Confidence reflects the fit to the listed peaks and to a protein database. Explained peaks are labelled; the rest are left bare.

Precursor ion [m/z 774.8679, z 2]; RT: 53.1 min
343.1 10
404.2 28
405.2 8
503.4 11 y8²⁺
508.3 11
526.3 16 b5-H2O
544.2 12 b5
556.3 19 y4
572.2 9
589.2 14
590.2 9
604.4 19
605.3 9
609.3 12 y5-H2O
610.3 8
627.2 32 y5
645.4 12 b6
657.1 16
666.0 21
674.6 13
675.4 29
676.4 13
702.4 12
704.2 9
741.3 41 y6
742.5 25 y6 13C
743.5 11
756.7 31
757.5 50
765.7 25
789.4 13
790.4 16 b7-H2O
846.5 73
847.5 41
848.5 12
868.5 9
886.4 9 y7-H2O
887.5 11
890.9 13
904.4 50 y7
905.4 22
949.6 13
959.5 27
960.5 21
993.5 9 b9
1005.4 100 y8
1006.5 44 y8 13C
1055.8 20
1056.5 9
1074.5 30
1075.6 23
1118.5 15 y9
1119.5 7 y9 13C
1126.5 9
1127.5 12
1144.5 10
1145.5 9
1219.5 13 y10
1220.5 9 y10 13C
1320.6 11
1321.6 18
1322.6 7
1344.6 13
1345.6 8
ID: SIETLTYNADM(ox)FK
Match confidence: almost certain
Mods: oxidation on M11
Error: +2.2 ppm
Share of listed intensity explained: 36%
Bond coverage: 7 of 12
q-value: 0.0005
Observed mass: 1547.721 Da

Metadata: Enzymatic digestion was performed using trypsin. MS/MS on LTQ Orbitrap Velos, fragmentation by CID. Expect fragment mass errors of up to 0.5 m/z.